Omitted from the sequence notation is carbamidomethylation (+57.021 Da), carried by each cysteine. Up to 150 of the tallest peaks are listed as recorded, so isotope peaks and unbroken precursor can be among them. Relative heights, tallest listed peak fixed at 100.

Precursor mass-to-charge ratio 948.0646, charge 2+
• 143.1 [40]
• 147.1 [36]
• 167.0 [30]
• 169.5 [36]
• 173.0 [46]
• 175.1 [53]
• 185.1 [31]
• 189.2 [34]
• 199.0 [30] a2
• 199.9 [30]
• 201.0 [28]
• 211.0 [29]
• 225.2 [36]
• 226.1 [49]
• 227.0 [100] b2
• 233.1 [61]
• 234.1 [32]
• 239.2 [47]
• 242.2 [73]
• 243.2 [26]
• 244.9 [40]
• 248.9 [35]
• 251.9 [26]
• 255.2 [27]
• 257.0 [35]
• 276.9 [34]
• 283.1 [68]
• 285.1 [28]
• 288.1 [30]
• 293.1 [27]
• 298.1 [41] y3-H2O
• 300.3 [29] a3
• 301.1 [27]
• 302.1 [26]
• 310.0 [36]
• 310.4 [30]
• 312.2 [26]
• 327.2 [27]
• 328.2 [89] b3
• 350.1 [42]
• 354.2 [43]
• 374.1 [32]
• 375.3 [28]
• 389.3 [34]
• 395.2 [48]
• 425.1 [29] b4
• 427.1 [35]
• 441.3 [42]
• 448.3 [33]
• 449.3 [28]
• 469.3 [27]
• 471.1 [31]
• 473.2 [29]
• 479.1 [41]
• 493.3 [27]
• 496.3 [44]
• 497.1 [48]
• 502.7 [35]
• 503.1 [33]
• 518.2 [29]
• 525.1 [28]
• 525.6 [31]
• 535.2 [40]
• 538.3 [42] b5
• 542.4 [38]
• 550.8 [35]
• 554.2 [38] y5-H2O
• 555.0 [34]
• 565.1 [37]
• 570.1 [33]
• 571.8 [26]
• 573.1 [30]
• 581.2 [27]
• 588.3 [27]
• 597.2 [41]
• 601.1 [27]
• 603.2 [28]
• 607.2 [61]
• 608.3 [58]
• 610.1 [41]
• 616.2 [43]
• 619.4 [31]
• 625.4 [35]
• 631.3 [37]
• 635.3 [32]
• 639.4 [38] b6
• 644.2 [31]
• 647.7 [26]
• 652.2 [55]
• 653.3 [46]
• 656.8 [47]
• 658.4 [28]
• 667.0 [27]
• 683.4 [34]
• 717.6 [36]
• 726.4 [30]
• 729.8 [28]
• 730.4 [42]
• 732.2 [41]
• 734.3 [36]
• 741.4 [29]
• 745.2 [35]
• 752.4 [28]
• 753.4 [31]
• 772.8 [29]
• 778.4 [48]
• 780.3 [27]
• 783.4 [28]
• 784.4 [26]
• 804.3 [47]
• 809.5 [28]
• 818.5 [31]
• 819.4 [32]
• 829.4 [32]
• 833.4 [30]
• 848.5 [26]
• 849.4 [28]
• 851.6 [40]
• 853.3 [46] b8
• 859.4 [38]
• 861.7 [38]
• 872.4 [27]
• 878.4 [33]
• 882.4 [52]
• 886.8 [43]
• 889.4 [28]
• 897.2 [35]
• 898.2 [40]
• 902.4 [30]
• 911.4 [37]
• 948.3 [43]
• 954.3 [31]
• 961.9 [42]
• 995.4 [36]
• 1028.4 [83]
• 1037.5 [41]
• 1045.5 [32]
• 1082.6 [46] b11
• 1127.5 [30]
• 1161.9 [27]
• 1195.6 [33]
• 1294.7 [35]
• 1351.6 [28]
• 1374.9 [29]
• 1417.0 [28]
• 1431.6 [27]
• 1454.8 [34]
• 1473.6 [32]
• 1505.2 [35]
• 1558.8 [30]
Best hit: LLTPLTTLTAGQIQQLLA (very weak, 15%) / LLTPITTLTAGQIQQLLA (very weak, 15%)
These differ only by I and L, which have the same mass.

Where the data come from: Protein cleavage by trypsin. Fragmentation | HCD. Fragment m/z values are accurate only to about 0.5.